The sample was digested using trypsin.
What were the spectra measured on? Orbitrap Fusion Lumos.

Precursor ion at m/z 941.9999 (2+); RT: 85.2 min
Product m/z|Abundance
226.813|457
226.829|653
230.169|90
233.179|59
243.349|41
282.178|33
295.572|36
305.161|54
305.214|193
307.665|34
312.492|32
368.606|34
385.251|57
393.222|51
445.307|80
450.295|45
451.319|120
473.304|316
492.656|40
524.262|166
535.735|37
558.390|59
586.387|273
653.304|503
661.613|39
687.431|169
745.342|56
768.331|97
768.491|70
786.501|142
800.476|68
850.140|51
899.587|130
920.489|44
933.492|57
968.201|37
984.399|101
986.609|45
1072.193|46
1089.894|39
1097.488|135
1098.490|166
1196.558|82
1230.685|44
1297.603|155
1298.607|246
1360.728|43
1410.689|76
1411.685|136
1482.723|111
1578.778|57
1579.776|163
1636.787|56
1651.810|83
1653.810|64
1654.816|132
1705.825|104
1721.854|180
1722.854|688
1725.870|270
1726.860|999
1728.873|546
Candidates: {"(tmtpro)-PALTVLSEDEMAFR": "99%"}
Modifications: a TMTpro tag on the N-terminus
Intensity explained: 37%
Bond coverage: 10 of 13
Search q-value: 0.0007
Protein: Short/branched chain specific acyl-CoA dehydrogenase, mitochondrial (Bd1973, Q6MLN4)
Residues: 9-22
Taxon: Bdellovibrio bacteriovorus
Residues whose order the peaks leave open: P1-A2, A12-R14
Identified fragments:
* 393.222 = y3
* 524.262 = y4
* 653.304 = y5
* 768.331 = y6
* 984.399 = y8
* 1097.488 = y9
* 1196.558 = y10
* 1297.603 = y11
* 1410.689 = y12
* 473.304 = b2
* 586.387 = b3
* 687.431 = b4
* 786.501 = b5
* 899.587 = b6
* 986.609 = b7
* 1230.685 = b9
* 305.161 = y2-NH3
* 768.491 = b5-H2O
* 445.307 = a2
* 558.390 = a3
* 933.492 = prec-NH3^2+
* 305.214 = intact tag
* 1098.490 = y9 isotope
* 1298.607 = y11 isotope